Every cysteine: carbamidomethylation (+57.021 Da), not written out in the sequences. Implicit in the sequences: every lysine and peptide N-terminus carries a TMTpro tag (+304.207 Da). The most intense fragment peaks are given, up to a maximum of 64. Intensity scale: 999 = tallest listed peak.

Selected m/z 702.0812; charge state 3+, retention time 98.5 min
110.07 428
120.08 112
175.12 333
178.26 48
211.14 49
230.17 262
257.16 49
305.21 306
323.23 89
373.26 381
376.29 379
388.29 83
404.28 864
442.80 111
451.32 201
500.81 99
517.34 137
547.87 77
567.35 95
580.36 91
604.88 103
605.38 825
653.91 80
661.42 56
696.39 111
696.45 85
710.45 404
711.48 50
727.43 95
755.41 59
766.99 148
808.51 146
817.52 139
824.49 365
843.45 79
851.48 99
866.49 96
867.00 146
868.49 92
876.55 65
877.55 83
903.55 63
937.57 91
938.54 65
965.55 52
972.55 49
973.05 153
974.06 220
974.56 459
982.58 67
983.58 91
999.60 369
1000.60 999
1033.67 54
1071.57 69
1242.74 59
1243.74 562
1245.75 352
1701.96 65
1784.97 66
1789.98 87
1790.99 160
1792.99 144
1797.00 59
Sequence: VYEFLDKLDVVR
Probability: 99%
Formula: C86[13C]14H160N18[15N]4O26; Monoisotopic mass: 2103.2225 Da; Error: -0.4 ppm; Share of listed intensity explained: 28%; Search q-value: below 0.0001; Species: Mus musculus; Residues whose order the peaks leave open: L5-D6, K7-D9
Explained peaks: 175.12 y1 | 373.26 y3 | 1033.67 y6 | 517.34 y6++ | 404.28 b1 | 567.35 b2 | 696.39 b3 | 843.45 b4 | 1071.57 b6 | 866.49 b9++ | 257.16 y2-NH3 | 376.29 a1 | 661.42 int. LDK | 120.08 immonium F | 305.21 tag ion | 867.00 b9++ 13C

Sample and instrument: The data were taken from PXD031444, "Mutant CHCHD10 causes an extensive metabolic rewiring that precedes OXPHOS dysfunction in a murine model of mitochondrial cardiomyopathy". Sample species: Mus musculus. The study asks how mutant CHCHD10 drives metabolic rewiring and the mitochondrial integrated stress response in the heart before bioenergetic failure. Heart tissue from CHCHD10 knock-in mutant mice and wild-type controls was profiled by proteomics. The sample: material: heart. Digest: trypsin. Setup: Orbitrap Fusion Lumos, HCD.